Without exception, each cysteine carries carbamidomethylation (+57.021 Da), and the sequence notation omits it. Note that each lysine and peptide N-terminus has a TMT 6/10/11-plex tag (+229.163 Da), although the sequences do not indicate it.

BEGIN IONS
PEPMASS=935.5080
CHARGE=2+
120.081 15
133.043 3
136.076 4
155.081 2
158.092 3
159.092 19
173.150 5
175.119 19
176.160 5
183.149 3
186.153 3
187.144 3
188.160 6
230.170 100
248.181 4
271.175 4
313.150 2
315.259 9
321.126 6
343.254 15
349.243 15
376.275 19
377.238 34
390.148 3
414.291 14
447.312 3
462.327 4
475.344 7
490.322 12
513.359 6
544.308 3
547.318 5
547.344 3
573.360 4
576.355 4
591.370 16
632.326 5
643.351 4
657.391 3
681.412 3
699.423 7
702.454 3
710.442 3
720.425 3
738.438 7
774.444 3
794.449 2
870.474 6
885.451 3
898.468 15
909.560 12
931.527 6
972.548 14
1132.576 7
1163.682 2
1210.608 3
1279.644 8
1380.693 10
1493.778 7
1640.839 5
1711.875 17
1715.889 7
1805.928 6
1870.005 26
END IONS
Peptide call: FLTFCPTNLGTTIR
Confidence: near certain, 99%
Not ruled out: none
Elemental formula: C82[13C]4H137N20[15N]O23S | Theoretical neutral mass: 1869.0021 Da | Error: -0.4 ppm | Bonds covered: 9 of 13 | Observed mass: 1869.001 Da | Cleavage: one end was not made by the enzyme
Peak annotations: whole tag 230.170, b1 377.238, p 1870.005, y1 175.119, b3 591.370, immonium F 120.081, a1 349.243, b5 898.468, y9 972.548, b2 490.322, y11 1279.644, b4 738.438, y10 1132.576, y13 1493.778, a5 870.474, y5 547.318, a2 462.327, b3-18 573.360, y2-17 271.175, y1-17 158.092, immonium C(cam) 133.043, b4-18 720.425, y7 774.444, a4 710.442, b8 1210.608, int(PTN) 313.150

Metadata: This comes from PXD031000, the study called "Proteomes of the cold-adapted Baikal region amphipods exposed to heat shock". Sample conditions: organism: Eulimnogammarus cyaneus; material: whole body; mixed conditions: heat shock (24.6 °C, 24 h), control 6 °C before and after exposition, pooled reference. Proteolysis: trypsin. Instrument for these spectra: Q Exactive. Charge deconvolution was applied to those fragments whose charge was readable.